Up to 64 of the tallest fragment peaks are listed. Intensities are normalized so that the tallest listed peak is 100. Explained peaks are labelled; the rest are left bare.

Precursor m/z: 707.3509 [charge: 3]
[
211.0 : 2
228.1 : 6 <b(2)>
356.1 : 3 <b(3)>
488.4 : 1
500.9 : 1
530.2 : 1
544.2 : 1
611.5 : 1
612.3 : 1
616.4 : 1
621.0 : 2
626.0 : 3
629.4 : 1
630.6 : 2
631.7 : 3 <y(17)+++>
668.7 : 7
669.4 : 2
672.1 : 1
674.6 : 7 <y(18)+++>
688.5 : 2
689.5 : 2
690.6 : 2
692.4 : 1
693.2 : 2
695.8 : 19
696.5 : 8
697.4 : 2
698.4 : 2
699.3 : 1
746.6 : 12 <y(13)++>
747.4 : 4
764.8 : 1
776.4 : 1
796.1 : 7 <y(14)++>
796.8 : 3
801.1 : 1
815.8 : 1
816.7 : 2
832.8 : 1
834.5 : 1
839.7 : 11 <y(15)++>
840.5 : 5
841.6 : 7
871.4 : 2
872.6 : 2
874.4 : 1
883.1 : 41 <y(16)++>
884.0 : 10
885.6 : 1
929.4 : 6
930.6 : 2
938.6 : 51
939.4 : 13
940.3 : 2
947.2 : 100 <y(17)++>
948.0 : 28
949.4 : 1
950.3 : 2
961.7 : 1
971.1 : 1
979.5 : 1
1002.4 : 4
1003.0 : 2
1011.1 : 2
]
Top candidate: VQQSSVVQSDIDAFQGHFK (99%)
Modifications: none | Chemical formula: C93H142N26O31 | Monoisotopic mass: 2119.0334 Da | Matched intensity: 45% | Specificity: one end was not made by the enzyme | Order not shown by the fragments: V7-K19

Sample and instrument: Species in the dataset: Bathymodiolus thermophilus and Bathymodiolus azoricus. Conditions of this sample: material: gill tissue. Enzyme: trypsin. Fragment masses are of low resolution, good to about 0.5 m/z.